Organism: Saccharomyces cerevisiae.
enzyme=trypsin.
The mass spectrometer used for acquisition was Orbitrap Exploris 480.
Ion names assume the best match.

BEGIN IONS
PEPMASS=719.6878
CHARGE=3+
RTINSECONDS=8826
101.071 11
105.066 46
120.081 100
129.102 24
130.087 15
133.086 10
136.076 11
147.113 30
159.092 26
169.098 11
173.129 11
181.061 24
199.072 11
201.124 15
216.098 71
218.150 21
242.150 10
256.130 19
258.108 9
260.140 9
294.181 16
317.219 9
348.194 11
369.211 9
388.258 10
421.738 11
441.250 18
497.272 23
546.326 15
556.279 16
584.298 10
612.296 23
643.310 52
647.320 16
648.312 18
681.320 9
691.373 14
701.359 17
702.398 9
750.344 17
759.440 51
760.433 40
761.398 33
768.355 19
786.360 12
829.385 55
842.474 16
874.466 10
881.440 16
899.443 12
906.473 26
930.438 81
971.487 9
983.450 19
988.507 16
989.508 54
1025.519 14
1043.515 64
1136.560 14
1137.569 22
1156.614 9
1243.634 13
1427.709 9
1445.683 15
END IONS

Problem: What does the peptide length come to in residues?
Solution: The peptide is 19 residues long.

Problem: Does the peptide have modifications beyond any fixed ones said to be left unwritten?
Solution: No, nothing to report.

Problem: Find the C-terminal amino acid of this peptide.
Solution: Lysine [K].

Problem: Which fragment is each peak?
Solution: 147.113 y1 +K, 294.181 y2 +F, 441.250 y3 +F, 556.279 y4 +D, 643.310 y5 +S, 829.385 y6 +W, 930.438 y7 +T, 1043.515 y8 +L, 1156.614 y9 +I, 1243.634 y10 +S, 1445.683 y12 +DS, 971.487 y17(2+), 216.098 b2 +SQ, 584.298 b6, 129.102 y1-18, 130.087 y1-17, 1025.519 y8-18, 1427.709 y12-18, 199.072 b2-17, 983.450 b10-18, 169.098 internal PA, 173.129 internal SL-28, 201.124 internal SL, 242.150 internal LQ, 256.130 internal PAS, 369.211 internal PASL, 497.272 internal PASLQ, 612.296 internal PASLQD, 101.071 immonium Q, 120.081 immonium F, 159.092 immonium W

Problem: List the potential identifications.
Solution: SQPASLQDSSILTWSDFFK
Confidence: confident, 99%

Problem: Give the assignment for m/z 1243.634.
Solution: The ion at m/z 1243.634 is y10, corresponding to the last 10 residues (SILTWSDFFK), charge 1+.

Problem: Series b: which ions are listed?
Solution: b2 and b6.

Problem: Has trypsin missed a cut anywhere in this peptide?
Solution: Missed cleavages: none.